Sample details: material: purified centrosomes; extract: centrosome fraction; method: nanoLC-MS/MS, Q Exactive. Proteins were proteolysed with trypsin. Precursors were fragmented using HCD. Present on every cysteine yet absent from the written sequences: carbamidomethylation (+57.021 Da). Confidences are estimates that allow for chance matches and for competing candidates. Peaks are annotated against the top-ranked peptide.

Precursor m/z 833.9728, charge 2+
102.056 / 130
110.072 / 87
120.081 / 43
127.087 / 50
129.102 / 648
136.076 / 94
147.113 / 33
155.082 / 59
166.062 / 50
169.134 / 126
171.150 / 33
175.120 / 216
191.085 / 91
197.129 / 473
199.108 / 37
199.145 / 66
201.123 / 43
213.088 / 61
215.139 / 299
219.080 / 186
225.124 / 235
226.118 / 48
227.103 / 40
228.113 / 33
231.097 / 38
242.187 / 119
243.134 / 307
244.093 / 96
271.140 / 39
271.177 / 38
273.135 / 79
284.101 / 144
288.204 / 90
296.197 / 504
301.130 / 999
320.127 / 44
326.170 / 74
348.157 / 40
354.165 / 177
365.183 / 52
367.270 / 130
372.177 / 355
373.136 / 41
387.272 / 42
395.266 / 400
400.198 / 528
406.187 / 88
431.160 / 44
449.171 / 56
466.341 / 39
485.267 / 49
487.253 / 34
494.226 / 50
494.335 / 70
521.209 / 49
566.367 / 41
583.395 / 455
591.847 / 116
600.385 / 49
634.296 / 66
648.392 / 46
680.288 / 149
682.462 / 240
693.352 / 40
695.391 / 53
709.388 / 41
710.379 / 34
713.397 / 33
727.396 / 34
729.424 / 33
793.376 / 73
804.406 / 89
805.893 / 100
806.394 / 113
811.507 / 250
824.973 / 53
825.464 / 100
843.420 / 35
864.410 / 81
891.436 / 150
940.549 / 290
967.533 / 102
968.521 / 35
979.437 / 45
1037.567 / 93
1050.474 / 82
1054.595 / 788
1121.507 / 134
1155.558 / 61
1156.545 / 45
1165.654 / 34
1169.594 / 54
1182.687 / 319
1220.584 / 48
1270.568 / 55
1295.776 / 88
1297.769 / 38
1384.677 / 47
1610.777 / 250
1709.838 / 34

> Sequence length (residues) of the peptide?
It has 14 residues.

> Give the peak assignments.
175.12 is y1 +R, 288.20 is y2 +I, 387.27 is y3 +V, 583.40 is y5 +PV, 682.46 is y6 +V, 811.51 is y7 +E, 940.55 is y8 +E, 1054.60 is y9 +N, 1182.69 is y10 +K, 591.85 is y10^2+, 1295.78 is y11 +L, 648.39 is y11^2+, 243.13 is b2 +EL, 372.18 is b3 +E, 485.27 is b4 +L, 727.40 is b6 +KN, 271.18 is y2-17, 566.37 is y5-17, 1037.57 is y9-17, 1165.65 is y10-17, 225.12 is b2-18, 354.17 is b3-18, 709.39 is b6-18, 710.38 is b6-17, 102.06 is a1, 215.14 is a2, 824.97 is prec-18^2+, 825.46 is prec-17^2+, 296.20 is internal VPV, 326.17 is internal EVP, 373.14 is internal NEE, 395.27 is internal VPVV

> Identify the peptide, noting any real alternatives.
ELELKNEEVPVVIR
P(correct): 0.99